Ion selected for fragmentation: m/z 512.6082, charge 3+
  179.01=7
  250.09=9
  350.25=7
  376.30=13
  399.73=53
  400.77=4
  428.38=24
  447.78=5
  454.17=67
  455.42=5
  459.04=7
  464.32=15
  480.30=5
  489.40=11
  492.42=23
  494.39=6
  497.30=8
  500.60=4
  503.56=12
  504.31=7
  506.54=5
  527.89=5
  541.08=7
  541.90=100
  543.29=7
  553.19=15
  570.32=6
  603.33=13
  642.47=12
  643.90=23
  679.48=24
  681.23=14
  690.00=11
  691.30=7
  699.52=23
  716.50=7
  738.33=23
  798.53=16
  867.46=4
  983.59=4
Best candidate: [TMT6plex]-ITVVGVGQVGM[Oxidation]AC[Carbamidomethyl]
Confidence: 0.99
Mods: a TMT 6/10/11-plex tag on the N-terminus, oxidation on M11 and carbamidomethylation on C13 | Molecular formula: C62[13C]4H115N16[15N]O20S2 | Precursor mass error: -1.5 ppm | Share of listed intensity explained: 74% | Bond coverage: 10 of 12 | Protein: L-lactate dehydrogenase B chain (LDHB, P07195) | Residues: 24-36 | Species: Homo sapiens | Neutral mass: 1534.803 Da | Cleavage: one end was not made by the enzyme | Residues whose order the peaks leave open: I1-V3
Annotated peaks:
541.90  b9^2
454.17  y4
399.73  b6^2
428.38  b7^2
679.48  b12^2
699.52  b5
738.33  y7
643.90  b11^2
492.42  b8^2
798.53  b6
553.19  y5
681.23  y6
642.47  b4
250.09  y2
179.01  y1
350.25  b5^2
543.29  b3
570.32  b10^2
983.59  b8

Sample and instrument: The biological material was derived from Homo sapiens. Recorded for this sample: fraction: 17. Digested with trypsin. The peptide ions were fragmented by CID; the mass spectrometer was Orbitrap Fusion Lumos. Low-resolution MS/MS; allow 0.5 m/z on fragment masses.